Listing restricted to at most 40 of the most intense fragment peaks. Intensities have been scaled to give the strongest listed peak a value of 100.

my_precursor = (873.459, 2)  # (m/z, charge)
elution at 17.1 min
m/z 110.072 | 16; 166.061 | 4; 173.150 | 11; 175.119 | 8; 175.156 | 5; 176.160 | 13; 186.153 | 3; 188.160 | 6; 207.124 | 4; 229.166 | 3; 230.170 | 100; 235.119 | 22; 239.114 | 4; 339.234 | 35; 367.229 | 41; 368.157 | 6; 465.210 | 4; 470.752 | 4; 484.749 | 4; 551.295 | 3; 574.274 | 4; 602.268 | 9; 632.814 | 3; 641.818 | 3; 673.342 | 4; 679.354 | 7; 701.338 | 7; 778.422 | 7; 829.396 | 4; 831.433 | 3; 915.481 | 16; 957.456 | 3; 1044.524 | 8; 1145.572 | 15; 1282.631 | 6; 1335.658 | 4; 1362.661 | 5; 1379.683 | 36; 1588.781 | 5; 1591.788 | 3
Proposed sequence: (+229.16)-HPHTEHVQQTFR
Confidence in the match: 99%
Formula: C74[13C]4H117N24[15N]O21; Calculated mass: 1744.8960 Da; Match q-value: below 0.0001; Species: Mus musculus
Annotated peaks: y1 = 175.119; y4 = 551.295; y5 = 679.354; y6 = 778.422; y7 = 915.481; y8 = 1044.524; y9 = 1145.572; y10 = 1282.631; y10^2 = 641.818; y11 = 1379.683; b1 = 367.229; b5 = 831.433; b6^2 = 484.749; y10-18^2 = 632.814; y11-17 = 1362.661; a1 = 339.234; int. PH-28 = 207.124; int. PH = 235.119; int. HT = 239.114; int. HTE = 368.157; int. PHTE = 465.210; int. PHTEH = 602.268; int. PHTEHV = 701.338; imm. H = 110.072; cleaved tag = 230.170

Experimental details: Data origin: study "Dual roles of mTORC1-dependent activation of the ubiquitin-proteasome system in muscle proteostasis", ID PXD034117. The biological material was derived from Mus musculus. Sample details: material: skeletal muscle. Digestion of the proteins employed trypsin. Acquisition was done on Q Exactive HF.